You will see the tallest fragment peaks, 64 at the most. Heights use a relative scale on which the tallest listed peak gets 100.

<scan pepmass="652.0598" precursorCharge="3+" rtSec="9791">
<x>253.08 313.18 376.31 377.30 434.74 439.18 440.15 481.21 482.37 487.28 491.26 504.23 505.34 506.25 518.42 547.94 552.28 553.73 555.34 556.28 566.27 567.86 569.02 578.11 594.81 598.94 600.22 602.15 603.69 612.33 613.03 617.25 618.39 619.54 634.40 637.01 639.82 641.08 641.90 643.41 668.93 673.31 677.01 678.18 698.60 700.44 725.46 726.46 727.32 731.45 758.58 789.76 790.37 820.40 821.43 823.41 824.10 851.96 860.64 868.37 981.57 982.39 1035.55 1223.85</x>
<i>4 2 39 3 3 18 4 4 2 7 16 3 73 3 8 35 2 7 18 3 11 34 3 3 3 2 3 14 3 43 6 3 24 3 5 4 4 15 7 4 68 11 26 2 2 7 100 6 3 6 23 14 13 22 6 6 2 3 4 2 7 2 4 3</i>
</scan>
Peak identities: 376.31 = y1; 505.34 = y2; 618.39 = y3; 731.45 = y4; 860.64 = y5; 868.37 = b6; 434.74 = b6²⁺; 981.57 = b7; 491.26 = b7²⁺; 547.94 = b8²⁺; 1223.85 = b9; 612.33 = b9²⁺; 668.93 = b10²⁺; 725.46 = b11²⁺; 789.76 = b12²⁺; 377.30 = y1 isotope; 506.25 = y2 isotope; 619.54 = y3 isotope; 982.39 = b7 isotope
Interpretation: (tmt)-ANLPNELIELLEK(tmt), 99%
Formula: C83[13C]8H154N18[15N]2O26; Monoisotopic mass: 1953.1552 Da; Intensity explained: 57%; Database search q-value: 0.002; Organism: Paratrimastix pyriformis; Measured neutral mass: 1953.158 Da; Residues whose order the peaks leave open: A1-E6

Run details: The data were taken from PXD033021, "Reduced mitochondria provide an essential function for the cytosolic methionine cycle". The sample was sourced from Paratrimastix pyriformis. Recorded for this sample: material: cells; tmt channels: differential centrifugation subcellular fractions (LOPIT). Peptides were produced with trypsin as the protease. Instrument: Orbitrap Fusion; fragmentation: CID. MS2 resolution: low (0.5 m/z tolerance).